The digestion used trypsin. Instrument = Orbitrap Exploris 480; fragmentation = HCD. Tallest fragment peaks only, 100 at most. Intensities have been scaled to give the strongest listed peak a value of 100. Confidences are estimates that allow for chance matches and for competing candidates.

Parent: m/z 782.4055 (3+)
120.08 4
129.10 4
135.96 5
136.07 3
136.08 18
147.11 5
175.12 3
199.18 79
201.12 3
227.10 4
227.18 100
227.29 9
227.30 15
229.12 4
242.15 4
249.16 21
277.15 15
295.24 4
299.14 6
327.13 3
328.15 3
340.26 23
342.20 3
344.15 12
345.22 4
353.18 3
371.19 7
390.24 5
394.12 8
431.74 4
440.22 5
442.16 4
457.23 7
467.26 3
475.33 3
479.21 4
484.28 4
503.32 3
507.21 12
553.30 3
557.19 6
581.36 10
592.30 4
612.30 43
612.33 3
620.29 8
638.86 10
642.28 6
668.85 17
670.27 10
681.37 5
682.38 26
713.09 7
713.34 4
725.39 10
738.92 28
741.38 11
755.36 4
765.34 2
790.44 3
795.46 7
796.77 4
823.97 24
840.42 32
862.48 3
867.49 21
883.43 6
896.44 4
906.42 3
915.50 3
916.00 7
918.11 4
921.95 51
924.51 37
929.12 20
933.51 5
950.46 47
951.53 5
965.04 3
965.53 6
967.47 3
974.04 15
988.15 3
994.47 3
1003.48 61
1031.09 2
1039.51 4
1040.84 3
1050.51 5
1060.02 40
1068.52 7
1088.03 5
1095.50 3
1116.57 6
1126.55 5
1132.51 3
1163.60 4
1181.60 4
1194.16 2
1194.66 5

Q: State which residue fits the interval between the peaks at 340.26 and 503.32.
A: gap=163.06; residue=tyrosine (Y); residue mass=163.06

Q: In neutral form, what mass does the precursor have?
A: It is 2344.195 Da, since (m/z − 1.00728) × 3 gives that value.

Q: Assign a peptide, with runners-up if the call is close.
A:
1. LLIYYDDLLPSGVSDRFSGSK, 99%

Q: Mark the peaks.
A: b2 227.18, a2 199.18, y18²⁺ 1003.48, y17²⁺ 921.95, y12²⁺ 612.30, y19²⁺ 1060.02, y16²⁺ 840.42, b3 340.26, internal IY-CO 249.16, Y immonium 136.08, y13²⁺ 668.85, internal IY 277.15, internal YDDL 507.21, internal DDL 344.15, y14²⁺ 725.39, internal YDD 394.12, internal DDLL 457.23, internal YYDD 557.19, internal YY-CO 299.14, y8 883.43, y20²⁺ 1116.57, y11 1126.55, internal IYY 440.22, internal LIY 390.24, y6 681.37, y1 147.11, F immonium 120.08, b7 896.44, internal YYD 442.16, y10 1039.51, y1-H2O 129.10, internal DL 229.12, a4 475.33, internal LIYY 553.30, b4 503.32, internal DLL 342.20, internal DL-CO 201.12, y18-H2O²⁺ 994.47, internal YY 327.13
Probably co-isolated: AGLELGAEPETIVNSGLISPEGLAIDHIRR (4+, m/z 782.67): y1 175.12, b3 242.15, b4 371.19, b5 484.28, y4 581.36, b7 612.33, b8 741.38, b10 967.47, b11 1068.52, b12 1181.60